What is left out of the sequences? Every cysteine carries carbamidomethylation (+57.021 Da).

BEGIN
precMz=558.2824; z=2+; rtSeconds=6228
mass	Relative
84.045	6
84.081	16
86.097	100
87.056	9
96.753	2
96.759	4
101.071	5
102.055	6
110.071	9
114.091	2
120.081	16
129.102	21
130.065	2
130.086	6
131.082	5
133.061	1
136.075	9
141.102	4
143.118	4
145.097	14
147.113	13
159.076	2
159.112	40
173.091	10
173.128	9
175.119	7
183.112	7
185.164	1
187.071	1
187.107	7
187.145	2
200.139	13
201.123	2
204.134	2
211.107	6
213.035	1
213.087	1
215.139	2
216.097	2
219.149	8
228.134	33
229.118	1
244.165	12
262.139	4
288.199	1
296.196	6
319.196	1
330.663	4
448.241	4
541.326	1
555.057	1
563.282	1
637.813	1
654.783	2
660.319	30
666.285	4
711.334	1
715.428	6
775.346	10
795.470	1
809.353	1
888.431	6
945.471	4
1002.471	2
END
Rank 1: INIDPDEATK
Match confidence: confident
Could also be: none close
Elemental formula: C47H78N12O19; Calculated monoisotopic mass: 1114.5506 Da; Bonds covered: 7 of 9; Protein match: Death domain-containing protein (TRIADDRAFT_62476, B3SDX2); Residues: 234-243; Residues whose order the peaks leave open: P5-D6, A8-T9
What each peak is:
| m/z | ion |
|---|---|
| 86.097 | immonium L/I |
| 228.134 | b2 |
| 660.319 | y6 |
| 129.102 | y1-18 |
| 84.081 | immonium K-17 |
| 145.097 | int. AT-28 |
| 200.139 | a2 |
| 147.113 | y1 |
| 173.091 | int. AT |
| 775.346 | y7 |
| 87.056 | immonium N |
| 130.086 | y1-17 |
| 84.045 | immonium E-18 |
| 888.431 | y8 |
| 211.107 | b2-17 |
| 102.055 | immonium E |
| 448.241 | y4 |
| 330.663 | y6^2 |
| 201.123 | int. ID-28 |
| 1002.471 | y9 |
| 229.118 | int. ID |
| 319.196 | y3 |
| 213.087 | int. DP |

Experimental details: The sample was taken from Trichoplax sp. H2. Experimental condition: material: whole animals. Proteins were cut into peptides with trypsin. MS instrument: Q Exactive | fragmentation: HCD.